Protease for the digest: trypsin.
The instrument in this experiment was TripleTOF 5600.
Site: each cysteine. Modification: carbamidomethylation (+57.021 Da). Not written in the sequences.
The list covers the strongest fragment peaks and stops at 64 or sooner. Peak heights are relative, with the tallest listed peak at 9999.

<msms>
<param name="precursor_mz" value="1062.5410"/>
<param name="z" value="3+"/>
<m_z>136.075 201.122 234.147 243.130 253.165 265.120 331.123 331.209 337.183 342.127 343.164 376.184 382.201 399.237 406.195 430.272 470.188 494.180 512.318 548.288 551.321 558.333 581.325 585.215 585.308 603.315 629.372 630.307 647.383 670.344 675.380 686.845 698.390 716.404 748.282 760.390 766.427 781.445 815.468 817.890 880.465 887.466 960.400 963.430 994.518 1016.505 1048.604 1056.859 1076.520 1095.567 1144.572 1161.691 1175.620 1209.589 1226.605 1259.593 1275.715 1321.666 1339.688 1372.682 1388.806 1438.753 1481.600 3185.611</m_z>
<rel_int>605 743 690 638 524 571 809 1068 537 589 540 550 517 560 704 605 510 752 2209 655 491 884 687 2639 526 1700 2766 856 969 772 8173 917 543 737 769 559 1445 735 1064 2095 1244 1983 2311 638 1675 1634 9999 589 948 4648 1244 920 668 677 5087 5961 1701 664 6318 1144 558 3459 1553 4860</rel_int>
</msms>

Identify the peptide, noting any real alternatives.
LRELYPDEQDLFDIVLMTNNHAQVGVR [0.99]

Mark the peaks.
136.075 is imm. Y; 253.165 is b2-NH3; 331.209 is y3; 342.127 is int. PDE; 376.184 is int. DLF; 382.201 is b3-NH3; 399.237 is b3; 406.195 is int. ELY; 430.272 is y4; 470.188 is int. PDEQ; 512.318 is b4; 548.288 is y10(2+); 558.333 is y5; 585.215 is int. PDEQD; 629.372 is y6; 630.307 is b10(2+); 647.383 is a5; 670.344 is y12(2+); 675.380 is b5; 686.845 is b11(2+); 760.390 is b12(2+); 766.427 is y7; 817.890 is b13(2+); 880.465 is y8; 887.466 is b7; 994.518 is y9; 1016.505 is b8; 1056.859 is p-NH3(3+); 1095.567 is y10; 1144.572 is b9; 1209.589 is y11-NH3; 1226.605 is y11; 1259.593 is b10; 1321.666 is y12-H2O; 1339.688 is y12; 1372.682 is b11; 1438.753 is y13; 3185.611 is p